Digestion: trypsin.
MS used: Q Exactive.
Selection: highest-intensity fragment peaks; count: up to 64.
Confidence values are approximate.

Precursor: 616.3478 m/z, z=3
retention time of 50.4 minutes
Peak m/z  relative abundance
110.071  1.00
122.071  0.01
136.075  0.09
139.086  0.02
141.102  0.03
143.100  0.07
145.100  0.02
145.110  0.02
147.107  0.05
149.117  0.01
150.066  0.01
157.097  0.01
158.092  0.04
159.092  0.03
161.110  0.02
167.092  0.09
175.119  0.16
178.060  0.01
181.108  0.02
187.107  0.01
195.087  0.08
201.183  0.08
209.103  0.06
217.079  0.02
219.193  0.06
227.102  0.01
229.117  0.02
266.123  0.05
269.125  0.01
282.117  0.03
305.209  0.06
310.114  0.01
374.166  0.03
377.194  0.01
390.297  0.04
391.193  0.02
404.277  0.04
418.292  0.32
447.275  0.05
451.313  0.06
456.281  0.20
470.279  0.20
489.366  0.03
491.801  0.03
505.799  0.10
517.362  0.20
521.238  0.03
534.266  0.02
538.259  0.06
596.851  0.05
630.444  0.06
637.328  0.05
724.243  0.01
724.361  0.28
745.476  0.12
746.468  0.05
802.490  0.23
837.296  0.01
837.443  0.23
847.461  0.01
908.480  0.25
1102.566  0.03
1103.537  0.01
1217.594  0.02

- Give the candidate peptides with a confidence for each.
  1. [iTRAQ8plex]-LVIDGHAISVFSER (99%)

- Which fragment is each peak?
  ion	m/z
y1 +R	175.119
y3 +SE	391.193
y4 +F	538.259
y5 +V	637.328
y6 +S	724.361
y7 +I	837.443
y8 +A	908.480
y10 +GH	1102.566
y11 +D	1217.594
b1 +[iTRAQ8plex]-L	418.292
b2 +V	517.362
b3 +I	630.444
b4 +D	745.476
b5 +G	802.490
b6²⁺ +H	470.279
b7²⁺ +A	505.799
y1-NH3	158.092
y3-NH3	374.166
y4-NH3	521.238
b9-H2O²⁺	596.851
a1	390.297
a2	489.366
int GH-CO	167.092
int HA-CO	181.108
int SV	187.107
int GH	195.087
int HA	209.103
int SE	217.079
int ID	229.117
int GHA	266.123
int DGH	310.114
imm(H)	110.071
cleaved tag	305.209

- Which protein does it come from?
  glyceraldehyde-3-phosphate dehydrogenase (phosphorylating) (D3Y1K2), residues 50 to 63 (not unique: other genes encoding it, 1).

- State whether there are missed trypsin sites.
  No missed sites.

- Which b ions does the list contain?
  b1, b2, b3, b4, b5, b6 and b7.

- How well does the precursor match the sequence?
  Calculation gives m/z 616.3491, hence an error of -2.2 ppm.